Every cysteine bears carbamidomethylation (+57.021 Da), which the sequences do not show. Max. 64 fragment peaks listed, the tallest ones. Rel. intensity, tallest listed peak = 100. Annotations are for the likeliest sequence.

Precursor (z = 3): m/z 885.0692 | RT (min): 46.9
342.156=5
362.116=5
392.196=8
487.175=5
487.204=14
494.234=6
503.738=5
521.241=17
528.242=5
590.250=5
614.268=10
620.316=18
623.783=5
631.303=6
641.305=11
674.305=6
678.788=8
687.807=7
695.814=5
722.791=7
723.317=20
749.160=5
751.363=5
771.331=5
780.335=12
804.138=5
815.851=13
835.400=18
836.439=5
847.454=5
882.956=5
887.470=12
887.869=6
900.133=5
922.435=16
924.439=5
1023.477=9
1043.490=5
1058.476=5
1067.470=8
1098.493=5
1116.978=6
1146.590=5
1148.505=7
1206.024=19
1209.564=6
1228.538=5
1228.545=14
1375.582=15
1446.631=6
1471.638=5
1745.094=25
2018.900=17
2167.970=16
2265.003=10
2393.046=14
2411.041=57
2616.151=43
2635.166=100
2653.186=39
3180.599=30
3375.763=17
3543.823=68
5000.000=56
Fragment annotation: y3 +MNK 392.196; y4 +E 521.241; y5 +V 620.316; y7 +SQ 835.400; y8 +S 922.435; y9 +T 1023.477; y21 2+ 1148.505; y22 +D 2411.041; y22 2+ 1206.024; b4 487.204; b11 2+ 687.807; b12 2+ +A 723.317; b14 2+ +GG 780.335; b15 2+ +A 815.851; b22 2393.046; y9-NH3 2+ 503.738; y13-H2O 2+ 631.303; y14-H2O 2+ 695.814; y19-NH3 2018.900; b9-H2O 1098.493; b10-NH3 1228.538; b10-H2O 2+ 614.268; b11-H2O 2+ 678.788; b14-H2O 2+ 771.331; b20-NH3 2+ 1058.476; p 2653.186
Plausible peptides:
1. ELDEMNDRLEEAGGATSSQVEMNK (tentative, 50%)
2. EIDEMNDRLEEAGGATSSQVEMNK (tentative, 50%)
The I/L forms fit the peaks equally well.

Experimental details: The sample was taken from Adineta vaga. Sample conditions: material: whole animal soluble protein extract. enzyme=trypsin. Acquired on timsTOF Pro.